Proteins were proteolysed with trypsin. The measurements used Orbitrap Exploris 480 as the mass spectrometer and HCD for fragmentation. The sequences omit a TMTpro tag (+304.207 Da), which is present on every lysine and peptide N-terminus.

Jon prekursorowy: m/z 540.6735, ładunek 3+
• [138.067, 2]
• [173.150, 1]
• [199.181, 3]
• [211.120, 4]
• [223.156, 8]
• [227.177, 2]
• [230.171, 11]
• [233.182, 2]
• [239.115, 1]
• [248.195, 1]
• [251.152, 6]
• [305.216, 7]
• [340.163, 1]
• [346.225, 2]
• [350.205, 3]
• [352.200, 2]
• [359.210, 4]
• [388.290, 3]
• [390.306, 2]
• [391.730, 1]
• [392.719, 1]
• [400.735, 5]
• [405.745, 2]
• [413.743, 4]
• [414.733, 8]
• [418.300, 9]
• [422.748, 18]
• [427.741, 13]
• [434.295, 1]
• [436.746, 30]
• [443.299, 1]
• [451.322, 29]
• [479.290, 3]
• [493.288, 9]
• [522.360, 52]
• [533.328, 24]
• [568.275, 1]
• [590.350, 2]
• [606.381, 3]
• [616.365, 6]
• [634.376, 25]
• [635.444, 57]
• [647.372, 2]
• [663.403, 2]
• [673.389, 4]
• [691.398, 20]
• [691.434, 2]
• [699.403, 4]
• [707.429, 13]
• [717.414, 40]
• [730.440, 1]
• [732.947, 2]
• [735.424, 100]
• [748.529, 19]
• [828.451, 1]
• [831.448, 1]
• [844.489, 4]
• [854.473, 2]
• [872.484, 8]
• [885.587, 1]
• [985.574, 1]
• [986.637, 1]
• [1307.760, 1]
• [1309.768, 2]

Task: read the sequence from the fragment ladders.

With a charge of 3+, the precursor at m/z 540.6735 amounts to 1618.999 Da as a neutral molecule.

y series, reading in from the C-terminus, initial value water plus a proton (19.018):
y1 451.322: +432.304 = K(+304.21)
y2 522.360: +71.038 = A
y3 635.444: +113.084 = L/I
y4 748.529: +113.085 = L/I
y5 885.587: +137.058 = H
y6 986.637: +101.050 = T
From the last y ion to the whole peptide (MH+): 633.37 = an open gap

Start at 1.007 (a proton) and follow the b series from the N-terminus:
b1 418.300: +417.293 = L/I with the terminal +304.21
b2 533.328: +115.028 = D
b3 634.376: +101.048 = T
b4 735.424: +101.048 = T
b5 872.484: +137.060 = H
b6 985.574: +113.090 = L/I
From the end of the b ladder to the whole peptide (MH+, less water): 616.42 = an open gap

Match: LDTTHLLAK, calculated mass 1618.990 Da. The masses do not tell L from I, so that choice is not read from the ladders.

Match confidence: 0.99
What each peak is:
* 199.181 = int(LL-CO)
* 211.120 = int(TH-CO)
* 223.156 = int(HL-CO)
* 227.177 = int(LL)
* 239.115 = int(TH)
* 251.152 = int(HL)
* 305.216 = cleaved tag
* 340.163 = int(TTH)
* 352.200 = int(THL)
* 390.306 = a1+
* 418.300 = b1+
* 427.741 = b5-H2O++
* 434.295 = y1-NH3+
* 436.746 = b5++
* 443.299 = y5++
* 451.322 = y1+
* 493.288 = b6++
* 522.360 = y2+
* 533.328 = b2+
* 606.381 = a3+
* 616.365 = b3-H2O+
* 634.376 = b3+
* 635.444 = y3+
* 707.429 = a4+
* 717.414 = b4-H2O+
* 735.424 = b4+
* 748.529 = y4+
* 844.489 = a5+
* 854.473 = b5-H2O+
* 872.484 = b5+
* 885.587 = y5+
* 985.574 = b6+
* 986.637 = y6+